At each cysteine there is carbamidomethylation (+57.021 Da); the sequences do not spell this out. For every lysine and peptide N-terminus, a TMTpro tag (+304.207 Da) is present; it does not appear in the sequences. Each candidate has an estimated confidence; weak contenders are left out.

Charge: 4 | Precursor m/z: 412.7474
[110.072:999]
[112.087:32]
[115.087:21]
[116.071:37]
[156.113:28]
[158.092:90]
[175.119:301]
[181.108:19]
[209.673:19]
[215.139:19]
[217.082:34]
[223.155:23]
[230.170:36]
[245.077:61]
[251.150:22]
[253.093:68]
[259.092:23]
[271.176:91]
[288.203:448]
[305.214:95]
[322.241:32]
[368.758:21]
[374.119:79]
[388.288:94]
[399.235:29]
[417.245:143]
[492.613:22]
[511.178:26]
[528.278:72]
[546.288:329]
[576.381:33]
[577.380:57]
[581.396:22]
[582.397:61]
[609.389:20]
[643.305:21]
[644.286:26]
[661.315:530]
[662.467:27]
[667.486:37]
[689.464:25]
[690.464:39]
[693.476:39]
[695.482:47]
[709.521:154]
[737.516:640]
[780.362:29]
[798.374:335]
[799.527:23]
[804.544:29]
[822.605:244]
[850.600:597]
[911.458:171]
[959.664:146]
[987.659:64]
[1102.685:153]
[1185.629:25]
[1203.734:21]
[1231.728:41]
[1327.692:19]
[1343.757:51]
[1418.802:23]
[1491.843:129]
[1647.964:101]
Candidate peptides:
  KLHDEEIR | fairly high
  KIHDEELR | very low
Molecular formula: C60[13C]14H124N16[15N]4O21; Mass error: +0.2 ppm; Bonds covered: 7 of 7; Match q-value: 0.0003; Measured neutral mass: 1646.960 Da; Order not fixed by the main ion series: none
Fragment ions, taking the likeliest candidate:
- 175.119: y1
- 288.203: y2
- 417.245: y3
- 546.288: y4
- 661.315: y5
- 798.374: y6
- 911.458: y7
- 737.516: b1
- 850.600: b2
- 987.659: b3
- 1102.685: b4
- 1231.728: b5
- 158.092: y1-NH3
- 271.176: y2-NH3
- 399.235: y3-H2O
- 528.278: y4-H2O
- 643.305: y5-H2O
- 644.286: y5-NH3
- 780.362: y6-H2O
- 709.521: a1
- 822.605: a2
- 959.664: a3
- 1203.734: a5
- 1647.964: prec
- 217.082: int. DE-CO
- 223.155: int. LH-CO
- 245.077: int. DE
- 251.150: int. LH
- 253.093: int. HD
- 259.092: int. EE
- 374.119: int. DEE
- 511.178: int. HDEE
- 110.072: immonium H
- 112.087: immonium R-NH3
- 305.214: cleaved tag

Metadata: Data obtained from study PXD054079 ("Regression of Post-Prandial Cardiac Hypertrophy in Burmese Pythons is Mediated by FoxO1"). Taxonomy: Python bivittatus. Sample details: material: heart ventricle tissue; mixed: pooled feeding timepoints (TMT multiplex). enzyme=trypsin. Source instrument: Q Exactive HF-X. These are deconvoluted peaks, so an ion of higher charge, the precursor included, can appear at its 1+ m/z.